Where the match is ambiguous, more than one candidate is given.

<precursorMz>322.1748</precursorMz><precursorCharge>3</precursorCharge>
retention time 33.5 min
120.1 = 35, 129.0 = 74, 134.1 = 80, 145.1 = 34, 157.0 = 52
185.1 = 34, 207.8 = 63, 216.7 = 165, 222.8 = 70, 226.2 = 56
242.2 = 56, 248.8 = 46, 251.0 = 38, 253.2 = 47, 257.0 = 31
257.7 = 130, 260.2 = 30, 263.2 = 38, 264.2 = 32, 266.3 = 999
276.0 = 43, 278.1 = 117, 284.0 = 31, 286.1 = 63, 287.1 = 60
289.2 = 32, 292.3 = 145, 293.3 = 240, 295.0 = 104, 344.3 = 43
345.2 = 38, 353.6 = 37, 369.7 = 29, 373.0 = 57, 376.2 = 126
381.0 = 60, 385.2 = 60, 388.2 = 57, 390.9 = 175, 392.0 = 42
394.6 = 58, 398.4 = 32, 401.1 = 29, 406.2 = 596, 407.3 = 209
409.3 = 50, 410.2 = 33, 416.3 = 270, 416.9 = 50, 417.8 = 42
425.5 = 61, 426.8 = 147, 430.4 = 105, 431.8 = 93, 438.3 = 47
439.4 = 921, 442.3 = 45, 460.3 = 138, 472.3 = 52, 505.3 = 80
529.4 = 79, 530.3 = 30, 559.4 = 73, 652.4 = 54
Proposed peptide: SPKFVKSGD (secure, 99%)
Elemental formula: C43H69N11O14
Monoisotopic mass: 963.5025 Da
Error: +0.0 ppm
Intensity explained: 45%
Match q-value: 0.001
Specificity: one end was not made by the enzyme
Ions assigned:
mz,ion
439.4,y8++
406.2,y4
416.3,b8++
293.3,y8+++
407.3,y4 isotope
390.9,y7++
460.3,b4
278.1,y3
430.4,y8-H2O++
505.3,y5
134.1,y1
559.4,b5
652.4,y6
120.1,immonium F
185.1,b2

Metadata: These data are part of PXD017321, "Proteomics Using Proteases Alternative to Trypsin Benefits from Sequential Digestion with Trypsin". Origin (species): Schizosaccharomyces pombe OY26. These are CID spectra acquired on LTQ Orbitrap Elite. Fragment m/z values are accurate only to about 0.5.